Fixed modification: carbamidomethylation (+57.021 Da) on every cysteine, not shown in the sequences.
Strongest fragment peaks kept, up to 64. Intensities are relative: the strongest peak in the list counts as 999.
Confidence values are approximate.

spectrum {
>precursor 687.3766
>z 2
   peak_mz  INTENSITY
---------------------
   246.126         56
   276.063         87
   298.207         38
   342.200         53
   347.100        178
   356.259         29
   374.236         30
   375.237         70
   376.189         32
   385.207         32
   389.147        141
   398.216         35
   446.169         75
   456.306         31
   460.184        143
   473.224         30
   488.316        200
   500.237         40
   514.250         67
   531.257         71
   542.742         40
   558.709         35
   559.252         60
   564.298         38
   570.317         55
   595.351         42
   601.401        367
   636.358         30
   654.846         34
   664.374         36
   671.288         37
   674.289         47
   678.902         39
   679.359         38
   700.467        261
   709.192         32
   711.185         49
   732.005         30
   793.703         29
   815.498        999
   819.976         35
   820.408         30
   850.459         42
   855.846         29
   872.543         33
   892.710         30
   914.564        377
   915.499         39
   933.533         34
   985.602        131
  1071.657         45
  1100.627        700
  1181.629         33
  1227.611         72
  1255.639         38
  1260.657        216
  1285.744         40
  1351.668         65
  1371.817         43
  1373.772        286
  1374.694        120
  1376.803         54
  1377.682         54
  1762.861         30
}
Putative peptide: LCDAVDVLLSLR
P(correct): 99%
Molecular formula: C59H104N16O19S; Calculated mass: 1372.7384 Da; Mass error: +0.2 ppm; Explained intensity: 66%; Bond coverage: 9 of 11; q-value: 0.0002; Protein match: Lanosterol synthase (Lss, Q8BLN5); Taxon: Mus musculus; Neutral mass: 1372.739 Da; Order taken from the database: S10-R12
Assignments: 815.498 y7 | 1100.627 y10 | 914.564 y8 | 601.401 y5 | 700.467 y6 | 1260.657 y11 | 488.316 y4 | 347.100 internal CDA | 460.184 b4 | 389.147 b3 | 985.602 y9 | 276.063 internal CD | 446.169 internal CDAV | 531.257 a5 | 375.237 y3 | 559.252 b5 | 246.126 a2 | 1181.629 b11-H2O | 385.207 internal AVDV

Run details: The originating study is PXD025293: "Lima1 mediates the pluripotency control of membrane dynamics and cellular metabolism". Species sampled: Mus musculus. Sample details: treatment: proximity-dependent biotinylation of Lima1 interactors; extract: anti-biotin antibody enrichment of biotinylated peptides. The digesting enzyme was trypsin. Instrument | timsTOF Pro. Fragment peaks have been charge-reduced to 1+ wherever their charge could be determined.